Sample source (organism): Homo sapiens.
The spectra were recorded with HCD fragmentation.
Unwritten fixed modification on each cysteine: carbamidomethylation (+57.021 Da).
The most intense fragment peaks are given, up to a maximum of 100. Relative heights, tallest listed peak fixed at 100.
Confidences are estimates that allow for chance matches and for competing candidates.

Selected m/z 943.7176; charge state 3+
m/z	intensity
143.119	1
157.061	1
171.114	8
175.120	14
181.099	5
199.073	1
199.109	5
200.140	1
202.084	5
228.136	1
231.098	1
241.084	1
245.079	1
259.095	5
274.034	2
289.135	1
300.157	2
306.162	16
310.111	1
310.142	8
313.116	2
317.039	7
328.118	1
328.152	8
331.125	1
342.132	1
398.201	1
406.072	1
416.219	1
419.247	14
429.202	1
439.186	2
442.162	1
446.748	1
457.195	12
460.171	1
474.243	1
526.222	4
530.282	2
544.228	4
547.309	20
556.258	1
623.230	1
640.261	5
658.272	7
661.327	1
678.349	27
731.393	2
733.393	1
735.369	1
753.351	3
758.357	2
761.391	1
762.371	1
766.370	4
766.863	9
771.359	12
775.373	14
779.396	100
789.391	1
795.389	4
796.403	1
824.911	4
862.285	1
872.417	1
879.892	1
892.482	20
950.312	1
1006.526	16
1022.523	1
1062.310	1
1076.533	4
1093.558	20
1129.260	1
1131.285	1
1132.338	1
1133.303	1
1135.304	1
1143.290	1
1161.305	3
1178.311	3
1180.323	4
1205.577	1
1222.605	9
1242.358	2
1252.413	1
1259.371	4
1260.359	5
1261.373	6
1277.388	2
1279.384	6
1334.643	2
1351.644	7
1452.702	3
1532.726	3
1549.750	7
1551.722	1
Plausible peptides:
1. (+43.01)-CCNDEGLECVPTEESNITMQIMR (0.90)
Elemental formula: C110H181N33O44S5; Precursor mass error: -8.3 ppm; Protein match: Vascular endothelial growth factor A, long form (VEGFA, P15692); Order not shown by the fragments: C1-C9
Fragment ions: int GL-CO (143.119); int GL (171.114); y1 (175.120); int PT-H2O (181.099); int PT (199.109); int NI-CO (200.140); int SN (202.084); int NI (228.136); int TE (231.098); int EE-H2O (241.084); int DE (245.079); int EE (259.095); y2-NH3 (289.135); int EGL (300.157); y2 (306.162); int PTE-H2O (310.142); int ESN-H2O (313.116); int PTE (328.152); int ESN (331.125); int SNIT (416.219); y3 (419.247); int EGLE (429.202); y7^2 (446.748); int PTEE (457.195); int EESN (460.171); int ITMQ (474.243); y4-NH3 (530.282); int PTEES (544.228); y4 (547.309); int PTEESN (658.272); y5-NH3 (661.327); y5 (678.349); y6-H2O (761.391); y6-NH3 (762.371); y13-H2O^2 (766.370); y13-NH3^2 (766.863); y13^2 (775.373); y6 (779.396); y14^2 (824.911); y7 (892.482); y8 (1006.526); y9-NH3 (1076.533); y9 (1093.558); y10-NH3 (1205.577); y10 (1222.605); y11 (1351.644); y12 (1452.702); y13-NH3 (1532.726); y13 (1549.750)